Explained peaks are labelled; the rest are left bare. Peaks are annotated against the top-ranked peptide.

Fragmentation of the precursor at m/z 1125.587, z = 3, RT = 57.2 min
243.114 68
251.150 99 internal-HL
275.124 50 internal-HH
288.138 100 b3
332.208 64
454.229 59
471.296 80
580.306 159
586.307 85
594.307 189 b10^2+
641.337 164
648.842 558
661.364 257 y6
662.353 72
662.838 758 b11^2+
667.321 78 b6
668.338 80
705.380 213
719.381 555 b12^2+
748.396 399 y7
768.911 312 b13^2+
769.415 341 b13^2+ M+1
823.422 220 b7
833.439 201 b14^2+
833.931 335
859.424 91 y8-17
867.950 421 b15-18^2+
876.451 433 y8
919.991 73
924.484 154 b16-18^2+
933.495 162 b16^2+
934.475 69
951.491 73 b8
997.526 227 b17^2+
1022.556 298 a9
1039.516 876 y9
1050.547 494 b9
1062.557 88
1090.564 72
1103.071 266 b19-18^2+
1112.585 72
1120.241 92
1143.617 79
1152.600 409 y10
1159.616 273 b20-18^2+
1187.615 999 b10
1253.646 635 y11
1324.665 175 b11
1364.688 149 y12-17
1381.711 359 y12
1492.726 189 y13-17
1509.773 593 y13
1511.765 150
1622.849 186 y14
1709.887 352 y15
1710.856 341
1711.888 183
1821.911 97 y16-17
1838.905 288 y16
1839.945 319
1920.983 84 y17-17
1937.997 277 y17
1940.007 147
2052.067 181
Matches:
1. GVMIEHRQVHHLVESLQQTIYQSGSQTLR (very high, 99%)
Modified residues: none | Bond coverage: 19 of 28 | Neutral mass: 3373.739 Da

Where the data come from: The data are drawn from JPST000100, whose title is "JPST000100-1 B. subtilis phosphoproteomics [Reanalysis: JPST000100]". The sample was sourced from Bacillus subtilis. The sample: extract: phosphopeptide enrichment. The digestion used trypsin. Instrument | TripleTOF 5600.